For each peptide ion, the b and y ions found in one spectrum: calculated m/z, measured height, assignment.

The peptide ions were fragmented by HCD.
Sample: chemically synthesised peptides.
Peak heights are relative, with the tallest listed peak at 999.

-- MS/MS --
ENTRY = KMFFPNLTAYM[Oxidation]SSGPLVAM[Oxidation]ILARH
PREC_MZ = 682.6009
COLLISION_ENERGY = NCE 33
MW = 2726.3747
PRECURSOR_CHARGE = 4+
156.077(999) y1
248.653(10) y4++
260.143(40) b2
305.195(20) y5++
312.178(130) y2
326.170(40) b5++
378.713(40) y6++
383.215(250) y3
407.211(100) b3
414.231(90) y7++
439.733(30) b7++
463.766(40) y8++
490.257(70) b8++
496.299(270) y4
520.308(20) y9++
525.776(30) b9++
554.280(350) b4
559.953(50) y15+++
568.834(130) y10++
597.345(180) y11++
607.307(20) b10++
609.383(190) y5
640.861(110) y12++
651.332(40) b5
684.377(320) y13++
724.341(10) b12++
756.419(120) y6
757.895(200) y14++
765.375(290) b6
827.456(300) y7
839.426(110) y15++
874.945(70) y16++
878.459(110) b7
926.524(90) y8
979.507(50) b8
1039.608(20) y9
1050.544(130) b9
1136.661(40) y10
1193.682(40) y11
1213.607(30) b10

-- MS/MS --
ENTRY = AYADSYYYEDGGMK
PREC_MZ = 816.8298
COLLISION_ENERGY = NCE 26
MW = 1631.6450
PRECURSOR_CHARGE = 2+
147.113(40) y1
235.108(769) b2
278.153(20) y2
306.145(210) b3
335.175(30) y3
392.196(180) y4
421.172(160) b4
507.223(150) y5
508.204(120) b5
606.747(10) y10++
636.266(230) y6
671.267(90) b6
699.780(20) y12++
781.311(40) y13++
799.329(649) y7
834.330(50) b7
962.392(999) y8
1125.456(480) y9
1126.436(180) b9
1212.488(470) y10
1327.515(460) y11
1398.552(559) y12

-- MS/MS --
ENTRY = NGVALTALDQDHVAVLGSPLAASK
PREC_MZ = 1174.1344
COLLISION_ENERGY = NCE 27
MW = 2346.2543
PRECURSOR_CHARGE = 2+
147.113(41) y1
172.072(122) b2
234.145(184) y2
271.140(408) b3
305.182(387) y3
342.177(408) b4
376.219(326) y4
455.261(204) b5
489.303(41) y5
556.309(163) b6
586.356(999) y6
627.346(184) b7
673.388(245) y7
730.409(877) y8
740.430(163) b8
752.891(41) b15++
804.423(41) y16++
843.493(877) y9
855.457(224) b9
860.965(61) y17++
896.484(184) y18++
942.562(326) y10
947.007(306) y19++
983.516(143) b10
986.529(61) b20++
1003.549(285) y20++
1013.599(754) y11
1022.047(82) b21++
1039.068(387) y21++
1057.566(82) b22++
1088.602(82) y22++
1098.543(184) b11
1101.082(61) b23++
1112.667(204) y12
1117.113(82) y23++
1235.601(265) b12
1249.726(347) y13
1334.670(469) b13
1364.753(184) y14
1405.707(265) b14
1492.812(285) y15
1504.775(489) b15
1607.839(367) y16
1617.859(387) b16
1674.881(102) b17
1720.923(184) y17
1761.913(245) b18
1791.960(224) y18
1893.008(163) y19
1972.050(61) b20

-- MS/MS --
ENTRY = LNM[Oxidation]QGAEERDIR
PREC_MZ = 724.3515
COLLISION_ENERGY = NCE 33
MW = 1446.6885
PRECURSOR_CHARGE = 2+
175.119(110) y1
228.134(30) b2
288.203(999) y2
375.170(10) b3
403.230(20) y3
537.270(20) y9++
559.331(20) y4
688.374(30) y5
817.416(20) y6
1160.500(260) b10

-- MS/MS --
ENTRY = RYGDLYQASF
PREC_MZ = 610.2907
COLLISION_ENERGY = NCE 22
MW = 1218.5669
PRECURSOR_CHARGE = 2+
166.086(509) y1
253.118(859) y2
320.172(10) b2
324.155(190) y3
384.687(140) b6++
448.717(490) b7++
452.214(110) y4
484.235(669) b8++
492.220(60) b4
527.751(500) b9++
605.304(290) b5
615.277(40) y5
768.367(450) b6
896.426(719) b7
967.463(999) b8
1054.495(370) b9

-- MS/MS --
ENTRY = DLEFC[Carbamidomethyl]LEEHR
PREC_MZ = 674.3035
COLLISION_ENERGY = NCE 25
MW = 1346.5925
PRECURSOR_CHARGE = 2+
175.119(230) y1
229.118(759) b2
312.178(260) y2
358.161(769) b3
422.193(80) y6++
441.220(270) y3
495.727(739) y7++
505.229(120) b4
560.248(769) y8++
570.263(390) y4
616.790(310) y9++
683.347(400) y5
778.344(50) b6
843.378(869) y6
907.387(30) b7
990.446(999) y7
1036.429(30) b8
1119.489(450) y8
1173.488(60) b9

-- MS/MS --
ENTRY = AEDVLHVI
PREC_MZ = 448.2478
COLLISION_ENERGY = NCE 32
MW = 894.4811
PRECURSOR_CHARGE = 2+
132.102(200) y1
201.087(999) b2
231.170(100) y2
290.694(60) y5++
316.114(430) b3
333.166(40) b6++
368.229(949) y3
415.182(50) b4
481.313(410) y4
528.266(30) b5
580.382(170) y5
665.325(100) b6
695.409(669) y6
764.394(40) b7
824.451(110) y7

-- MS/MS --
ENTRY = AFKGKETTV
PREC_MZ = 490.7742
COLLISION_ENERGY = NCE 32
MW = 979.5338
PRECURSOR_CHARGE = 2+
118.086(170) y1
219.113(160) b2
219.134(250) y2
320.182(20) y3
347.208(20) b3
381.721(460) y7++
404.229(40) b4
432.235(80) b8++
449.224(20) y4
455.256(290) y8++
532.324(40) b5
577.319(60) y5
634.341(749) y6
661.367(70) b6
762.436(999) y7
863.462(70) b8
909.504(40) y8

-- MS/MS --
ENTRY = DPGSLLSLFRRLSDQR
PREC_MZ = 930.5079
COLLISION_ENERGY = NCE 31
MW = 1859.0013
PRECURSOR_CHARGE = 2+
175.119(30) y1
303.178(280) y2
721.909(30) b13++
779.423(20) b14++
795.957(50) y13++
824.468(20) y14++
872.995(999) y15++
930.493(989) b9
1442.811(20) b13
1557.838(20) b14

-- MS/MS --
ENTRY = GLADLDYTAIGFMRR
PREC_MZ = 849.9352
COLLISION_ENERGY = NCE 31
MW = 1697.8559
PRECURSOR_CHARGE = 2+
171.113(67) b2
175.119(400) y1
242.150(67) b3
357.177(100) b4
476.263(33) y8++
557.795(999) y9++
615.308(67) y10++
666.350(33) y5
671.850(699) y11++
729.364(67) y12++
764.882(67) y13++
1114.583(67) y9
1524.752(33) b14

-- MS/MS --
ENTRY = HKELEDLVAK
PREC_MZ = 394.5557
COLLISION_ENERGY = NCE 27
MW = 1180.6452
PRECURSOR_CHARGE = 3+
147.113(719) y1
159.113(20) y3++
198.106(50) b3++
215.655(50) y4++
218.150(999) y2
254.648(190) b4++
266.161(170) b2
317.218(729) y3
319.169(210) b5++
376.682(689) b6++
394.232(40) y7++
430.302(470) y4
433.224(549) b7++
482.759(130) b8++
508.288(130) b4
518.277(30) b9++
522.800(70) y9++
545.329(859) y5
637.330(200) b5
674.372(250) y6
752.357(290) b6
787.456(20) y7
865.441(340) b7
964.510(30) b8

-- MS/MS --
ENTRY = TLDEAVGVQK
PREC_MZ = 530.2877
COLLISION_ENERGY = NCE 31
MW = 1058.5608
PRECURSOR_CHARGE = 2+
147.113(30) y1
215.139(280) b2
275.171(130) y2
330.166(100) b3
374.240(30) y3
431.261(220) y4
459.209(20) b4
530.330(250) y5
601.367(190) y6
730.409(160) y7
845.436(999) y8
958.520(40) y9

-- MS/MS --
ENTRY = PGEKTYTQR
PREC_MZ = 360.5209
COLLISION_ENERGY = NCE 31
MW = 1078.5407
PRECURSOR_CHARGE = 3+
155.081(500) b2
175.119(583) y1
257.137(28) b5++
284.124(166) b3
303.178(361) y2
398.719(305) y6++
404.225(999) y3
412.219(111) b4
463.241(55) y7++
491.751(333) y8++
567.289(749) y4
668.336(833) y5
796.431(166) y6

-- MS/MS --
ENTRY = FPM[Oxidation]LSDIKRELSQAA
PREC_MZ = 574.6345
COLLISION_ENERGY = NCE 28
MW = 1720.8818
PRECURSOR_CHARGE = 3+
161.092(596) y2
245.128(175) b2
289.151(35) y3
376.183(35) y4
392.164(70) b3
505.248(105) b4
508.298(999) y9++
552.797(35) b9++
565.812(18) y10++
592.280(35) b5
609.328(88) y11++
617.318(53) b10++
665.870(193) y12++
673.860(193) b11++
707.307(473) b6
717.376(193) b12++
739.388(544) y13++
774.410(35) y7
781.406(806) b13++
787.914(508) y14++
816.924(263) b14++
820.391(35) b7
902.505(18) y8